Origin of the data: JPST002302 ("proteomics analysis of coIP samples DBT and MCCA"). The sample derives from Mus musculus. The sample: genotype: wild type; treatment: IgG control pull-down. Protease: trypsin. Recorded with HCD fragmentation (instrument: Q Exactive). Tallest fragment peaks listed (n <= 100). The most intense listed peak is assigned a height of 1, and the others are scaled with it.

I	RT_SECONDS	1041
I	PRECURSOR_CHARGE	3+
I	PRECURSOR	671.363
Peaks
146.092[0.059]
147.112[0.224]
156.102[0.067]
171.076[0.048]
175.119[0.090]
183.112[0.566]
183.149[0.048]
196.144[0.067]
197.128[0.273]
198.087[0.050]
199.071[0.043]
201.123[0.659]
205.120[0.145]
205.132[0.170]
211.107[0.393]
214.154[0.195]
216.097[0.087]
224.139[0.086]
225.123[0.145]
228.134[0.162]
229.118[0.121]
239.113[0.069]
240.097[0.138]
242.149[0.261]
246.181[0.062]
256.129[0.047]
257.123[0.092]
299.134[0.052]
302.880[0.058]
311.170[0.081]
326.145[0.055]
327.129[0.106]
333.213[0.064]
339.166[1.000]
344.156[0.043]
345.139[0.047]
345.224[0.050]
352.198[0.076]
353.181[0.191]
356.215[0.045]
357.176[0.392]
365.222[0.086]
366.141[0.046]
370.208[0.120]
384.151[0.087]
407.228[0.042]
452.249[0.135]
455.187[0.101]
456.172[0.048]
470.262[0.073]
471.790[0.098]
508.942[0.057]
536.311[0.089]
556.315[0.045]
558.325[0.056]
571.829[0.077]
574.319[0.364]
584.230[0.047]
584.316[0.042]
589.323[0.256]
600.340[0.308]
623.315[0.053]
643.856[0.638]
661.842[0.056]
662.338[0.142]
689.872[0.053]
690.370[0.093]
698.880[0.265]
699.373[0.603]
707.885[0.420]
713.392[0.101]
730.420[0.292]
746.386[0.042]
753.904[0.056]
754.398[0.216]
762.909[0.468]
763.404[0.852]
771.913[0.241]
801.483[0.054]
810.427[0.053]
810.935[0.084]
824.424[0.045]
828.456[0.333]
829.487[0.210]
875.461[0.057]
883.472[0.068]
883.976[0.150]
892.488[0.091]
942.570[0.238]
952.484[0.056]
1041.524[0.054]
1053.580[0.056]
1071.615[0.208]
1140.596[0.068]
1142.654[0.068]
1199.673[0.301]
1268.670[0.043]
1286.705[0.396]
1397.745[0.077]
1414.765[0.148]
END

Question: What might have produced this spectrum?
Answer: EVQLQQSGAELVRPGSSVK - confident, 99%

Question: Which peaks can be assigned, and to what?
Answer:
ion	m/z
y1	147.112
int. QS-H2O	198.087
a2	201.123
b2-H2O	211.107
int. QL-CO	214.154
int. QS	216.097
int. VQ	228.134
b2	229.118
int. QL	242.149
y2	246.181
int. QQ	257.123
int. QQS-H2O	326.145
y3	333.213
b3-H2O	339.166
int. QQS	344.156
int. SGAE	345.139
b3	357.176
int. QLQ	370.208
b4-H2O	452.249
b4	470.262
y9++	471.790
y10++	536.311
y11++	571.829
y6	574.319
y12++	600.340
y13++	643.856
y14-H2O++	698.880
y14-NH3++	699.373
y14++	707.885
y7-NH3	713.392
y7	730.420
y15-H2O++	762.909
y15-NH3++	763.404
y15++	771.913
y16++	828.456
y8	829.487
y17-H2O++	883.472
y17-NH3++	883.976
y17++	892.488
y9	942.570
y10	1071.615
y11	1142.654
y12	1199.673
y13	1286.705
y14-NH3	1397.745
y14	1414.765

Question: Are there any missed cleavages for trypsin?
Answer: None present.

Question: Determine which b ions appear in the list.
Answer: b2, b3 and b4.

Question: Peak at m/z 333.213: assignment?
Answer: At m/z 333.213: y3, corresponding to the last 3 residues (SVK), charge 1+.

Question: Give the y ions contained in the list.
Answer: y1, y2, y3, y6, y7, y8, y9, y10, y11, y12, y13, y14, y15, y16 and y17.